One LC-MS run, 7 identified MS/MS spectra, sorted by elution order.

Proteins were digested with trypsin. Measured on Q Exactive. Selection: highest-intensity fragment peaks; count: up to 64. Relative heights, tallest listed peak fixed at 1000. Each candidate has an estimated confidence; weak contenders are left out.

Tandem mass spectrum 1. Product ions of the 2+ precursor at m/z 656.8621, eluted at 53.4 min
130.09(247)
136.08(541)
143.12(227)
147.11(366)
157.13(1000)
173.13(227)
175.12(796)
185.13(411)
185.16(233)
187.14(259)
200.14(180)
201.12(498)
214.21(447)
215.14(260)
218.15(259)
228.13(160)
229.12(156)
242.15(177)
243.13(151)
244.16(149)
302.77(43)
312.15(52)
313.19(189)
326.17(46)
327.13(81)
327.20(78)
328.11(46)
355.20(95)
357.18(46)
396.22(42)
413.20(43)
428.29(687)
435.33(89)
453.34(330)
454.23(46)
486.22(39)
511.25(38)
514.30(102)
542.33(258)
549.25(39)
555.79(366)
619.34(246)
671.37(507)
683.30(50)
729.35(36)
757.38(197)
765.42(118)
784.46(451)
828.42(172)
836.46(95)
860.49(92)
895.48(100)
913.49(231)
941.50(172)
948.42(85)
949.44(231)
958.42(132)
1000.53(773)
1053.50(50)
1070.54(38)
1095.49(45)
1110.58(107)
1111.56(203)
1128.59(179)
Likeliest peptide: AIQSEIENPLAK
Confidence in the match: 99%
Modified residues: none
Precursor error: +4.7 ppm
Cleavages seen: 9 of 11
Annotated peaks:
130.09(247) y1-NH3+
136.08(541) ?
143.12(227) ?
147.11(366) y1+
157.13(1000) a2+
173.13(227) ?
175.12(796) ?
185.13(411) b2+
185.16(233) ?
187.14(259) ?
200.14(180) y2-H2O+
201.12(498) y2-NH3+
214.21(447) ?
215.14(260) internal EI-CO
218.15(259) y2+
228.13(160) ?
229.12(156) ?
242.15(177) internal IQ
243.13(151) internal EI
244.16(149) ?
302.77(43) ?
312.15(52) ?
313.19(189) b3+
326.17(46) ?
327.13(81) ?
327.20(78) ?
328.11(46) ?
355.20(95) ?
357.18(46) internal IEN
396.22(42) internal NPLA
413.20(43) ?
428.29(687) y4+
435.33(89) ?
453.34(330) ?
454.23(46) internal IENP
486.22(39) internal EIEN
511.25(38) b5-H2O+
514.30(102) ?
542.33(258) y5+
549.25(39) ?
555.79(366) y10-H2O++
619.34(246) ?
671.37(507) y6+
683.30(50) ?
729.35(36) ?
757.38(197) ?
765.42(118) ?
784.46(451) y7+
828.42(172) ?
836.46(95) ?
860.49(92) ?
895.48(100) y8-H2O+
913.49(231) y8+
941.50(172) ?
948.42(85) ?
949.44(231) ?
958.42(132) ?
1000.53(773) y9+
1053.50(50) ?
1070.54(38) ?
1095.49(45) ?
1110.58(107) y10-H2O+
1111.56(203) y10-NH3+
1128.59(179) y10+

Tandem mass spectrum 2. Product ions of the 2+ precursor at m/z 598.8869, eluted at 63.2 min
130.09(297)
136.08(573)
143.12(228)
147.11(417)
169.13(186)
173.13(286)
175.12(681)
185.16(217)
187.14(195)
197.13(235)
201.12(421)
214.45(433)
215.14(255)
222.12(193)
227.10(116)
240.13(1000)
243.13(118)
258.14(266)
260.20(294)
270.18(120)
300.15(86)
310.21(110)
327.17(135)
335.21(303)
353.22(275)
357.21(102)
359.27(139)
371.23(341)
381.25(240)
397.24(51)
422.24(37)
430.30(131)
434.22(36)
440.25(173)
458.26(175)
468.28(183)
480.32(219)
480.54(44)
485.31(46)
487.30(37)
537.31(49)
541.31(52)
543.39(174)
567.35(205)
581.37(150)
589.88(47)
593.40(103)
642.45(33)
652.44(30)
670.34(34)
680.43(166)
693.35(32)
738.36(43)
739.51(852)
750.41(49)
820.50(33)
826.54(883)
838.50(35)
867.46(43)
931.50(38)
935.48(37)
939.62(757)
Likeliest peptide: EKLSPVIAVLK
Confidence in the match: 99%
Modified residues: none
Precursor error: +4.4 ppm
Cleavages seen: 9 of 10
Annotated peaks:
130.09(297) y1-NH3+
136.08(573) ?
143.12(228) ?
147.11(417) y1+
169.13(186) internal PV-CO
173.13(286) internal LS-CO
175.12(681) ?
185.16(217) ?
187.14(195) ?
197.13(235) internal PV
201.12(421) internal LS
214.45(433) ?
215.14(255) ?
222.12(193) ?
227.10(116) ?
240.13(1000) b2-H2O+
243.13(118) ?
258.14(266) b2+
260.20(294) y2+
270.18(120) ?
300.15(86) ?
310.21(110) internal PVI
327.17(135) ?
335.21(303) ?
353.22(275) b3-H2O+
357.21(102) ?
359.27(139) y3+
371.23(341) b3+
381.25(240) internal PVIA
397.24(51) internal LSPV
422.24(37) ?
430.30(131) y4+
434.22(36) ?
440.25(173) b4-H2O+
458.26(175) b4+
468.28(183) ?
480.32(219) internal PVIAV
480.54(44) ?
485.31(46) ?
487.30(37) ?
537.31(49) ?
541.31(52) ?
543.39(174) y5+
567.35(205) ?
581.37(150) ?
589.88(47) parent-H2O++
593.40(103) internal PVIAVL
642.45(33) y6+
652.44(30) ?
670.34(34) ?
680.43(166) ?
693.35(32) ?
738.36(43) ?
739.51(852) y7+
750.41(49) ?
820.50(33) b8-H2O+
826.54(883) y8+
838.50(35) b8+
867.46(43) ?
931.50(38) ?
935.48(37) ?
939.62(757) y9+

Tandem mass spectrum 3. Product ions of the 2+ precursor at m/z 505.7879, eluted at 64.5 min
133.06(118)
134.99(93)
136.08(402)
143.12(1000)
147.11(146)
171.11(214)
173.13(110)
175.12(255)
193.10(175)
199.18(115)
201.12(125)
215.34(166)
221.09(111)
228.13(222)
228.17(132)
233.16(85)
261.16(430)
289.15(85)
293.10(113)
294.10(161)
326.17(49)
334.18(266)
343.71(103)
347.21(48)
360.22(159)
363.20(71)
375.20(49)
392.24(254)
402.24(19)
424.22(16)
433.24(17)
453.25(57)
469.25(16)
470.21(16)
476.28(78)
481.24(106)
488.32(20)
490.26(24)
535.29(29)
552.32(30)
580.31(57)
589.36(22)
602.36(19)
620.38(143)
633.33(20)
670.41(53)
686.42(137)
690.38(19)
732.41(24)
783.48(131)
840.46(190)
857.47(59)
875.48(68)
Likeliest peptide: GLGYLFVKN
Confidence in the match: 85%
Competing matches: none of these (15%)
Modified residues: none
Precursor error: +1.6 ppm
Cleavages seen: 6 of 8
Annotated peaks:
133.06(118) y1+
134.99(93) ?
136.08(402) immonium Y
143.12(1000) a2+
147.11(146) ?
171.11(214) b2+
173.13(110) ?
175.12(255) ?
193.10(175) internal GY-CO
199.18(115) ?
201.12(125) ?
215.34(166) ?
221.09(111) internal GY
228.13(222) b3+
228.17(132) internal VK
233.16(85) ?
261.16(430) y2+
289.15(85) ?
293.10(113) ?
294.10(161) ?
326.17(49) ?
334.18(266) internal LGY
343.71(103) ?
347.21(48) ?
360.22(159) y3+
363.20(71) ?
375.20(49) ?
392.24(254) ?
402.24(19) ?
424.22(16) internal YLF
433.24(17) ?
453.25(57) ?
469.25(16) ?
470.21(16) ?
476.28(78) ?
481.24(106) internal GYLF
488.32(20) internal LFVK
490.26(24) y4-NH3+
535.29(29) ?
552.32(30) ?
580.31(57) ?
589.36(22) ?
602.36(19) ?
620.38(143) y5+
633.33(20) ?
670.41(53) ?
686.42(137) ?
690.38(19) ?
732.41(24) b7-H2O+
783.48(131) ?
840.46(190) y7+
857.47(59) ?
875.48(68) ?

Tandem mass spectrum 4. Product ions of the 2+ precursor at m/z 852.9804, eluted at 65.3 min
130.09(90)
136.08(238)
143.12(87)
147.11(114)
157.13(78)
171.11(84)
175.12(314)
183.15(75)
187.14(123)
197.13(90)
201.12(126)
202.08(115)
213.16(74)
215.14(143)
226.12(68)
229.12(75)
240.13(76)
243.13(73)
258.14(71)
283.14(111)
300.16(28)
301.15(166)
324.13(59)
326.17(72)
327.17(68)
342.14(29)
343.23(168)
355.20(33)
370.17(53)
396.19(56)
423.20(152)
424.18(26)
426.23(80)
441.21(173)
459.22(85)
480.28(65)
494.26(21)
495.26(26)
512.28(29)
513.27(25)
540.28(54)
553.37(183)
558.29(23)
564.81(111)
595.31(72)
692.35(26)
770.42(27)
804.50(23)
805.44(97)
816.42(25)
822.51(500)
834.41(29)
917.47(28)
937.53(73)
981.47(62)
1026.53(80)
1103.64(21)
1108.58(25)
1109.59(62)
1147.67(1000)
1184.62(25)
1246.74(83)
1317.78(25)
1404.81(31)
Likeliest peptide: NSVSAVPIDPATPIPVK
Confidence in the match: 99%
Modified residues: none
Precursor error: +0.3 ppm
Cleavages seen: 10 of 16
Annotated peaks:
130.09(90) y1-NH3+
136.08(238) ?
143.12(87) internal AV-CO
147.11(114) y1+
157.13(78) ?
171.11(84) internal AV
175.12(314) ?
183.15(75) ?
187.14(123) ?
197.13(90) internal VP
201.12(126) internal ID-CO
202.08(115) b2+
213.16(74) ?
215.14(143) ?
226.12(68) ?
229.12(75) internal ID
240.13(76) internal VSA-H2O
243.13(73) ?
258.14(71) internal VSA
283.14(111) b3-H2O+
300.16(28) ?
301.15(166) b3+
324.13(59) ?
326.17(72) internal PID
327.17(68) ?
342.14(29) ?
343.23(168) y3+
355.20(33) internal SAVP
370.17(53) b4-H2O+
396.19(56) ?
423.20(152) ?
424.18(26) ?
426.23(80) ?
441.21(173) b5-H2O+
459.22(85) b5+
480.28(65) internal PATPI
494.26(21) internal PIDPA
495.26(26) ?
512.28(29) ?
513.27(25) ?
540.28(54) b6-H2O+
553.37(183) y5+
558.29(23) b6+
564.81(111) ?
595.31(72) internal PIDPAT
692.35(26) ?
770.42(27) ?
804.50(23) y8-H2O+
805.44(97) ?
816.42(25) ?
822.51(500) y8+
834.41(29) ?
917.47(28) ?
937.53(73) y9+
981.47(62) ?
1026.53(80) ?
1103.64(21) ?
1108.58(25) ?
1109.59(62) ?
1147.67(1000) y11+
1184.62(25) ?
1246.74(83) y12+
1317.78(25) y13+
1404.81(31) y14+

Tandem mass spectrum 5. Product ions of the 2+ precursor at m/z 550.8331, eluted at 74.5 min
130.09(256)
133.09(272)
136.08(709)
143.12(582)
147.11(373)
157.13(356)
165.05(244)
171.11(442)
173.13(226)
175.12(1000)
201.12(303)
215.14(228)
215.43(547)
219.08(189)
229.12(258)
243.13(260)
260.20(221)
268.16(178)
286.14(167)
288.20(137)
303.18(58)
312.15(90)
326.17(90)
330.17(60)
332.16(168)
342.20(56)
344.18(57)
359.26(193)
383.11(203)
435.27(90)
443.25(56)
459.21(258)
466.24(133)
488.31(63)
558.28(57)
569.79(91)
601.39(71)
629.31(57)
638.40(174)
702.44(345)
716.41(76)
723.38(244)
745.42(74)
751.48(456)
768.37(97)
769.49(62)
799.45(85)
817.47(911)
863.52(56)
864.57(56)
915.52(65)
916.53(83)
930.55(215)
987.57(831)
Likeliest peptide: LGIDTLEVLK
Confidence in the match: 99%
Modified residues: none
Precursor error: +2.5 ppm
Cleavages seen: 9 of 9
Annotated peaks:
130.09(256) y1-NH3+
133.09(272) ?
136.08(709) ?
143.12(582) a2+
147.11(373) y1+
157.13(356) ?
165.05(244) ?
171.11(442) b2+
173.13(226) ?
175.12(1000) ?
201.12(303) ?
215.14(228) ?
215.43(547) ?
219.08(189) ?
229.12(258) ?
243.13(260) ?
260.20(221) y2+
268.16(178) ?
286.14(167) internal GID
288.20(137) ?
303.18(58) ?
312.15(90) internal IDT-H2O
326.17(90) internal TLE-H2O
330.17(60) internal IDT
332.16(168) ?
342.20(56) internal LEV
344.18(57) internal TLE
359.26(193) y3+
383.11(203) ?
435.27(90) ?
443.25(56) internal IDTL
459.21(258) internal DTLE
466.24(133) ?
488.31(63) y4+
558.28(57) ?
569.79(91) ?
601.39(71) y5+
629.31(57) ?
638.40(174) ?
702.44(345) y6+
716.41(76) ?
723.38(244) ?
745.42(74) ?
751.48(456) ?
768.37(97) ?
769.49(62) ?
799.45(85) y7-H2O+
817.47(911) y7+
863.52(56) ?
864.57(56) ?
915.52(65) ?
916.53(83) ?
930.55(215) y8+
987.57(831) y9+

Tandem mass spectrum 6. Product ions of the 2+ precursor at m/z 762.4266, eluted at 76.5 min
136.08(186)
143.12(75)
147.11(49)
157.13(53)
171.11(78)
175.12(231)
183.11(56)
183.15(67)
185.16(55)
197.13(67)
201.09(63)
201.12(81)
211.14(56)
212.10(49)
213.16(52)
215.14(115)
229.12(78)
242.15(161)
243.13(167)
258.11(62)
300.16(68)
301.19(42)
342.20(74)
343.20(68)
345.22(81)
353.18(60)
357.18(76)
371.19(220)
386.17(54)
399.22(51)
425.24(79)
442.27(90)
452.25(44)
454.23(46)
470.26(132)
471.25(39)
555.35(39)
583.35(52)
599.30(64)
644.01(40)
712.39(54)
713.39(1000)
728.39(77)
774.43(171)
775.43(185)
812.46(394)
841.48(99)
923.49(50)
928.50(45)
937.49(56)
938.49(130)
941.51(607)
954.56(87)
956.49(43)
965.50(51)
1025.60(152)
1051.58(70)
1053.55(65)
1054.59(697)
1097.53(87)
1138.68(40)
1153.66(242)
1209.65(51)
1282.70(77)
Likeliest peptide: AGQEIAIIADLQGPK
Confidence in the match: 90%
Modified residues: none
Precursor error: +2.1 ppm
Cleavages seen: 7 of 14
Annotated peaks:
136.08(186) ?
143.12(75) ?
147.11(49) y1+
157.13(53) ?
171.11(78) ?
175.12(231) ?
183.11(56) ?
183.15(67) ?
185.16(55) ?
197.13(67) ?
201.09(63) ?
201.12(81) ?
211.14(56) ?
212.10(49) ?
213.16(52) ?
215.14(115) ?
229.12(78) ?
242.15(161) ?
243.13(167) ?
258.11(62) ?
300.16(68) ?
301.19(42) y3+
342.20(74) ?
343.20(68) ?
345.22(81) ?
353.18(60) ?
357.18(76) ?
371.19(220) ?
386.17(54) b4+
399.22(51) ?
425.24(79) ?
442.27(90) ?
452.25(44) ?
454.23(46) ?
470.26(132) ?
471.25(39) ?
555.35(39) ?
583.35(52) ?
599.30(64) ?
644.01(40) ?
712.39(54) ?
713.39(1000) ?
728.39(77) y7+
774.43(171) ?
775.43(185) ?
812.46(394) ?
841.48(99) y8+
923.49(50) ?
928.50(45) ?
937.49(56) ?
938.49(130) ?
941.51(607) ?
954.56(87) y9+
956.49(43) ?
965.50(51) b10-NH3+
1025.60(152) y10+
1051.58(70) ?
1053.55(65) ?
1054.59(697) ?
1097.53(87) ?
1138.68(40) y11+
1153.66(242) ?
1209.65(51) ?
1282.70(77) ?

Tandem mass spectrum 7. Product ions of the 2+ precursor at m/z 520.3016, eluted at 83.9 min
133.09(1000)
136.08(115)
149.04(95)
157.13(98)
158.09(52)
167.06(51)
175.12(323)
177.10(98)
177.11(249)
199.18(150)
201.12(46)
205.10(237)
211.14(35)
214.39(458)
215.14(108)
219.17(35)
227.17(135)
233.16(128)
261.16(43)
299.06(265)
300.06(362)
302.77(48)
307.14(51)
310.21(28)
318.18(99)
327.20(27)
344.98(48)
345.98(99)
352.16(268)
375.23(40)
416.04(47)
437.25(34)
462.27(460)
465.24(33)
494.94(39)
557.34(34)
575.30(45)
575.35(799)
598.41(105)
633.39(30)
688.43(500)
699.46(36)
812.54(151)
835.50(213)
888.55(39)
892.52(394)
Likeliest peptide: FGFLLSSLR
Confidence in the match: 99%
Modified residues: none
Precursor error: +2.3 ppm
Cleavages seen: 7 of 8
Annotated peaks:
133.09(1000) ?
136.08(115) ?
149.04(95) ?
157.13(98) ?
158.09(52) y1-NH3+
167.06(51) ?
175.12(323) y1+
177.10(98) a2+
177.11(249) ?
199.18(150) internal LL-CO
201.12(46) internal LS
205.10(237) b2+
211.14(35) ?
214.39(458) ?
215.14(108) ?
219.17(35) ?
227.17(135) internal LL
233.16(128) internal FL-CO
261.16(43) internal FL
299.06(265) ?
300.06(362) ?
302.77(48) ?
307.14(51) ?
310.21(28) ?
318.18(99) internal GFL
327.20(27) ?
344.98(48) ?
345.98(99) ?
352.16(268) b3+
375.23(40) y3+
416.04(47) ?
437.25(34) a4+
462.27(460) y4+
465.24(33) b4+
494.94(39) ?
557.34(34) y5-H2O+
575.30(45) ?
575.35(799) y5+
598.41(105) ?
633.39(30) ?
688.43(500) y6+
699.46(36) ?
812.54(151) ?
835.50(213) y7+
888.55(39) ?
892.52(394) y8+